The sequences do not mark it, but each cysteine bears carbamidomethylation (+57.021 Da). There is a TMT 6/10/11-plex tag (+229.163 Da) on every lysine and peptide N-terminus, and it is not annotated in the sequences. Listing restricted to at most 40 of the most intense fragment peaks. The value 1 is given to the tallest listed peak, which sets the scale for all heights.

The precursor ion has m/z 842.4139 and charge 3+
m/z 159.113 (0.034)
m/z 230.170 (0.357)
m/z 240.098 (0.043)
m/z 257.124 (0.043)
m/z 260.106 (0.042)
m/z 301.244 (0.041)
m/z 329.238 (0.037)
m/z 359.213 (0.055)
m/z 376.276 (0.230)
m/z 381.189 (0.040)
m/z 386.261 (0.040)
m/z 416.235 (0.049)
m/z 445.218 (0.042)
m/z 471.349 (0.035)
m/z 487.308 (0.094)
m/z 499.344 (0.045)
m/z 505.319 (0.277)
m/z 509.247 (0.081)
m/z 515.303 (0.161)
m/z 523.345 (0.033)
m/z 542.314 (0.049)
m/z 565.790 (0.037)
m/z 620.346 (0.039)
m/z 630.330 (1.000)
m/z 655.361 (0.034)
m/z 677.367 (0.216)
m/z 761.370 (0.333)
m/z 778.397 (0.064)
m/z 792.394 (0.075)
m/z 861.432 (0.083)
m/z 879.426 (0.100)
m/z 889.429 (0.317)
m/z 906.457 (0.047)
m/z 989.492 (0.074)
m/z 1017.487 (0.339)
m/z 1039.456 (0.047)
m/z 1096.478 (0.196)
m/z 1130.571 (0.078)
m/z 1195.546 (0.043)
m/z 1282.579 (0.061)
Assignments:
376.276: y_1 +K
505.319: y_2 +E
620.346: y_3 +D
677.367: y_4 +G
792.394: y_5 +D
879.426: y_6 +S
1039.456: y_7 +C
1096.478: y_8 +G
1195.546: y_9 +V
1282.579: y_10 +S
359.213: b_1 +E
416.235: b_2 +G
515.303: b_3 +V
630.330: b_4 +D
761.370: b_5 +M
889.429: b_6 +Q
1017.487: b_7 +Q
1130.571: b_8 +L
487.308: a_3
861.432: a_6
989.492: a_7
257.124: internal-QQ
260.106: internal-MQ
230.170: whole tag
Proposed sequence: EGVDMQQLLSVGCSDGDEK (confident)
Mods: only the fixed ones
Theoretical neutral mass: 2524.2191 Da
Intensity explained: 86%
Bond coverage: 18 of 18
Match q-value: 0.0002
From protein: RCG53787 (Pdcd2l, A6JA87)
Organism: Rattus norvegicus

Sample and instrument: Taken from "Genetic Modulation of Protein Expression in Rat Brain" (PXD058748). Species: Rattus norvegicus. Sample details: material: whole brain. Cleavage enzyme: trypsin. Acquisition details: instrument Orbitrap Fusion, fragmentation HCD.